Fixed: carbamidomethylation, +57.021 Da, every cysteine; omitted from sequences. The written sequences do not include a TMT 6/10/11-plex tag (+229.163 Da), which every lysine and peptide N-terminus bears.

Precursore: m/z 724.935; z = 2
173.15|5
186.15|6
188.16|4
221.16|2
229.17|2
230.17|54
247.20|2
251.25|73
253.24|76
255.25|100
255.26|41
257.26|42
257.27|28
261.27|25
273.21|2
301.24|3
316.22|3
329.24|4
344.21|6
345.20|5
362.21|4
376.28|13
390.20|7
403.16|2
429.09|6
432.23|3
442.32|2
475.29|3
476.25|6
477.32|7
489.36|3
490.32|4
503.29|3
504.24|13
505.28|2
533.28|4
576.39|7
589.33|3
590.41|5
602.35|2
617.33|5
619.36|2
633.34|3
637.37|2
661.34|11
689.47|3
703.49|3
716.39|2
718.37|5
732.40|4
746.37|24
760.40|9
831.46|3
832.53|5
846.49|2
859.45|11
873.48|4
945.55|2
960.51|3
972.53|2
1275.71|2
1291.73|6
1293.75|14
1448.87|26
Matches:
1. NCIEIITK | strong
Formula: C58[13C]8H115N13[15N]2O18S
Matched intensity: 23%
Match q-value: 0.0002
From protein: E3 UFM1-protein ligase 1 (A0A3Q2CWR1)
Residues: 31-38
Precursor neutral mass: 1447.855 Da
Annotation: 376.28 -> y1; 477.32 -> y2; 590.41 -> y3; 703.49 -> y4; 832.53 -> y5; 344.21 -> b1; 504.24 -> b2; 617.33 -> b3; 746.37 -> b4; 859.45 -> b5; 972.53 -> b6; 316.22 -> a1; 476.25 -> a2; 589.33 -> a3; 718.37 -> a4; 831.46 -> a5; 230.17 -> intact tag
Probable second peptide in the scan: DSTQVLSLK, 2+, precursor 724.94. Ions: 432.23 -> b2; 489.36 -> y2; 533.28 -> b3; 576.39 -> y3; 661.34 -> b4; 689.47 -> y4; 760.40 -> b5; 873.48 -> b6; 960.51 -> b7

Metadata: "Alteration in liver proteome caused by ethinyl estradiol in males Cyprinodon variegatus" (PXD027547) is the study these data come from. Organism of origin: Cyprinodon variegatus. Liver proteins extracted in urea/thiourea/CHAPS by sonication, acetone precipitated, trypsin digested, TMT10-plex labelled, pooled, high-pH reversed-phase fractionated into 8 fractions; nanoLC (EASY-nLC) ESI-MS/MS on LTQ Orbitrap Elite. The sample: run type: fraction series; material: liver; sex: male; TMT mix: 5 ethinyl estradiol 100 ng/L pools and 5 solvent control (DMSO) pools; time: 7 days exposure. The digesting enzyme was trypsin. Acquisition instrument: LTQ Orbitrap Elite.